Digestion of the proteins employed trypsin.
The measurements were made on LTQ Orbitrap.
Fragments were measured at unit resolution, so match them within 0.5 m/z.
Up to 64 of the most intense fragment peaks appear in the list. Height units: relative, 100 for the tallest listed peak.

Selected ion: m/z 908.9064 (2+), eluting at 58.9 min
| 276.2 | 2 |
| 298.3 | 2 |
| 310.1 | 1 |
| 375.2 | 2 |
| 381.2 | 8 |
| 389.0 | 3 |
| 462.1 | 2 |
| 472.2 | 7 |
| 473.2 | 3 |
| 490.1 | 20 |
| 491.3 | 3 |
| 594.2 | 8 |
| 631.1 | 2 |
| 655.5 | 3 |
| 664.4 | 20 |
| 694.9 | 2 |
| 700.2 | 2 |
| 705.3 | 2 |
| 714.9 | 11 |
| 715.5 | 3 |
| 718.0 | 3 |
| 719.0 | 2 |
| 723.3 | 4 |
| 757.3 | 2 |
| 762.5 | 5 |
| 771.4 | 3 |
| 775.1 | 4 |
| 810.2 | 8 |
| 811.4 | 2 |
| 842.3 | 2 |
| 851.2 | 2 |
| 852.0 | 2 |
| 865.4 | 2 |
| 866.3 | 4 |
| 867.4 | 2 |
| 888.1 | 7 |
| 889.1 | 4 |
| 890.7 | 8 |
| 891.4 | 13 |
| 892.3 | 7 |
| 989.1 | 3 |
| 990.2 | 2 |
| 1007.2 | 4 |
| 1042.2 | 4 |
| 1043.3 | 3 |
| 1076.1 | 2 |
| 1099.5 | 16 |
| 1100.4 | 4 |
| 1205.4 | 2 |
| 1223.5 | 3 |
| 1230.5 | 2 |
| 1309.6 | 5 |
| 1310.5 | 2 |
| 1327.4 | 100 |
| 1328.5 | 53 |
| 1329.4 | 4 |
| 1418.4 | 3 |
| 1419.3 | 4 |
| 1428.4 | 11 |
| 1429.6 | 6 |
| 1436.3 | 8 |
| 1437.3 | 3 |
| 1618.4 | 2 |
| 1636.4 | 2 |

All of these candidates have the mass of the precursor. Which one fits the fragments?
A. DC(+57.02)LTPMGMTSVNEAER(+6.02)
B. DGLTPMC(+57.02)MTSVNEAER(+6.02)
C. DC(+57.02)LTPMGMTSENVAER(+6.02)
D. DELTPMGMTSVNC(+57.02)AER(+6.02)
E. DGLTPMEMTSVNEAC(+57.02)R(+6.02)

C, that is, DC(+57.02)LTPMGMTSENVAER(+6.02).

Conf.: 99%
Identified fragments:
310.1  y2
381.2  y3
594.2  y5
723.3  y6
810.2  y7
1042.2  y9
1099.5  y10
1327.4  y12
664.4  y12²⁺
1428.4  y13
714.9  y13²⁺
771.4  y14²⁺
389.0  b3
490.1  b4
718.0  b6
775.1  b7
1007.2  b9
1223.5  b11
1436.3  b13
1636.4  b15
700.2  b6-H2O
888.1  b8-H2O
989.1  b9-H2O
1205.4  b11-H2O
1418.4  b13-H2O
1419.3  b13-NH3
491.3  b4 M+1
719.0  b6 M+1
811.4  y7 M+1
889.1  b8-H2O M+1
990.2  b9-H2O M+1
1043.3  y9 M+1
1100.4  y10 M+1
1328.5  y12 M+1
1429.6  y13 M+1
1437.3  b13 M+1